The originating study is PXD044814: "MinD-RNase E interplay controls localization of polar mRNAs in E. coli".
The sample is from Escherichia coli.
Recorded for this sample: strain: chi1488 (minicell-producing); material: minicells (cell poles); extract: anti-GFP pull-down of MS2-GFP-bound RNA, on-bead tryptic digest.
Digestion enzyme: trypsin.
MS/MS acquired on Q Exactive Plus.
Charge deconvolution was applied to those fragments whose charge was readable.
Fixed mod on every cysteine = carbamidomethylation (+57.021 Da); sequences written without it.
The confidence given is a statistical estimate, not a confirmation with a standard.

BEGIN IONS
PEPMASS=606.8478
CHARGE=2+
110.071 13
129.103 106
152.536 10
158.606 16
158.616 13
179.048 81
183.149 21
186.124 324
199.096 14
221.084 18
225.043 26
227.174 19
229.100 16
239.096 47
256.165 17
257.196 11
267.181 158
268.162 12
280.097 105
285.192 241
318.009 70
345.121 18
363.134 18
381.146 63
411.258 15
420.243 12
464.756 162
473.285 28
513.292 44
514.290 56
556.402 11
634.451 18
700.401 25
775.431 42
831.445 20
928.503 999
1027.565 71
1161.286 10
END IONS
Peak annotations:
473.285	y4
700.401	y6
831.445	y7
928.503	y8
464.756	y8 2+
1027.565	y9
514.290	y9 2+
186.124	b2
285.192	b3
513.292	b5
420.243	b8 2+
267.181	b3-H2O
268.162	b3-NH3
257.196	a3
229.100	internal PM
Putative peptide: GKVPMNIVAQR (confident, 99%)
Mass error: +0.2 ppm
Matched intensity: 74%
Taxon: Escherichia coli